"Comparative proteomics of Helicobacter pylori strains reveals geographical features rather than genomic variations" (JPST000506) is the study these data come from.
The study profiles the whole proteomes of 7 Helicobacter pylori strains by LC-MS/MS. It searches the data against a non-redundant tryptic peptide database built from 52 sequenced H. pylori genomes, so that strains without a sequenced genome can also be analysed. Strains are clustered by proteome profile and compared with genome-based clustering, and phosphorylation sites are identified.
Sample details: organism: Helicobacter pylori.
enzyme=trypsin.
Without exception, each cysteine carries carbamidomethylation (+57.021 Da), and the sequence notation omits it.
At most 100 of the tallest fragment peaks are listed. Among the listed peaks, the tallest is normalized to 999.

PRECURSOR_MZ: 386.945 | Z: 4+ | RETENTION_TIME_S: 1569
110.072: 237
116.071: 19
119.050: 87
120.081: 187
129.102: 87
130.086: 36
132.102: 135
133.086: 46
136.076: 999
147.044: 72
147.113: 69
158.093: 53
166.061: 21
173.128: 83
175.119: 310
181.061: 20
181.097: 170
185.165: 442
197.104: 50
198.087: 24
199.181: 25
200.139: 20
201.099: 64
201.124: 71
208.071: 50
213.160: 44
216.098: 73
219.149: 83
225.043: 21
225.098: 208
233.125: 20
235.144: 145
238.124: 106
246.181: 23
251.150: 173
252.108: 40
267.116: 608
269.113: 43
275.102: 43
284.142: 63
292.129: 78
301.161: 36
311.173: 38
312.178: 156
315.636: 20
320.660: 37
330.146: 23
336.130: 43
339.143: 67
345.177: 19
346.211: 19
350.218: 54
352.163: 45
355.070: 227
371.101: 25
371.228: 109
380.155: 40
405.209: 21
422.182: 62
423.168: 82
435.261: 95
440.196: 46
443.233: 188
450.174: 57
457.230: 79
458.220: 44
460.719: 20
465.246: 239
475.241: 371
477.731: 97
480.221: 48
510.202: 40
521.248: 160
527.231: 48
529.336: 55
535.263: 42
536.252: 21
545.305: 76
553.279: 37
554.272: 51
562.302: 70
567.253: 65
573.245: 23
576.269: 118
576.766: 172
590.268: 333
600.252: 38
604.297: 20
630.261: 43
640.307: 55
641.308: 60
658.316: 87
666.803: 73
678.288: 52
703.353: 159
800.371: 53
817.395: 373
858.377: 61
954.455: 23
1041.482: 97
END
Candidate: LVYQSHNIDYHR (99%)
Protein's organism: Helicobacter pylori
Annotation:
ion	m/z
immonium H	110.072
immonium Y	136.076
y1-NH3	158.093
y1	175.119
a2	185.165
int SH-CO	197.104
int QS-H2O	198.087
b2	213.160
int QS	216.098
int SH	225.098
y3 2+	238.124
int HN	252.108
int YQ	292.129
y2	312.178
int SHN	339.143
y3-H2O	457.230
y3	475.241
y7 2+	477.731
int HNID	480.221
y8 2+	521.248
y4-NH3	573.245
y9-H2O 2+	576.269
y9-NH3 2+	576.766
y4	590.268
y10 2+	666.803
y5	703.353
y6-NH3	800.371
y6	817.395
y7	954.455
y8	1041.482